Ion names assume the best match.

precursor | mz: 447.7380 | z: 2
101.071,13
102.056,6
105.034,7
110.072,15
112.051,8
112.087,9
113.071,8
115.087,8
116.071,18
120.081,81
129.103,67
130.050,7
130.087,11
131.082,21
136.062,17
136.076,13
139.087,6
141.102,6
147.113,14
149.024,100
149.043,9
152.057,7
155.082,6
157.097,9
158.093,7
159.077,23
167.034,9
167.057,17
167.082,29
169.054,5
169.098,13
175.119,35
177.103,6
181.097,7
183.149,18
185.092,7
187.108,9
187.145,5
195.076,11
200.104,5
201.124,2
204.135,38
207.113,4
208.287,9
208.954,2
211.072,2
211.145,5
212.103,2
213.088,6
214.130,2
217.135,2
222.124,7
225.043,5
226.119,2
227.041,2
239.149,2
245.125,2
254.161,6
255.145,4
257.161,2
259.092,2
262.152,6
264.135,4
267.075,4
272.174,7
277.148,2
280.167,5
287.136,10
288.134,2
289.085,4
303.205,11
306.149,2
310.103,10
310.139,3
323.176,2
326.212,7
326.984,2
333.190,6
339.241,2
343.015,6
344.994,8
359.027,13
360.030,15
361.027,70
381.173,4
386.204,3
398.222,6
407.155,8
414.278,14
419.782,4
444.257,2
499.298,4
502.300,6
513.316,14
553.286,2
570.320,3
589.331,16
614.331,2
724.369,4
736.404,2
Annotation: 120.081 is immonium F | 129.103 is y1-H2O+ | 204.135 is y2+ | 159.077 is b2+ | 131.082 is a2+ | 589.331 is y6+ | 147.113 is y1+ | 101.071 is immonium Q | 303.205 is y3+ | 130.087 is y1-NH3+ | 287.136 is int SAQ | 187.108 is y2-NH3+ | 502.300 is y5+ | 386.204 is int SAQV | 736.404 is y7+ | 288.134 is b3-H2O+ | 306.149 is b3+
Proposed peptide: TGFSAQVGK
Reliability: 99%
Modifications: none
Formula: C39H63N11O13
Precursor mass error: +0.9 ppm
Bond coverage: 6 of 8
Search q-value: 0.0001
Protein: Eukaryotic translation initiation factor 2 beta subunit (NCU04640, V5IMJ8)
Protein positions: 309-317
Order not shown by the fragments: T1-G2, A5-Q6

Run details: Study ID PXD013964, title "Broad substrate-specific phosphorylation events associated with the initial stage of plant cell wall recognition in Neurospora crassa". The sample under study is from Neurospora crassa. Peptides were generated by digestion with trypsin. Instrument: Q Exactive.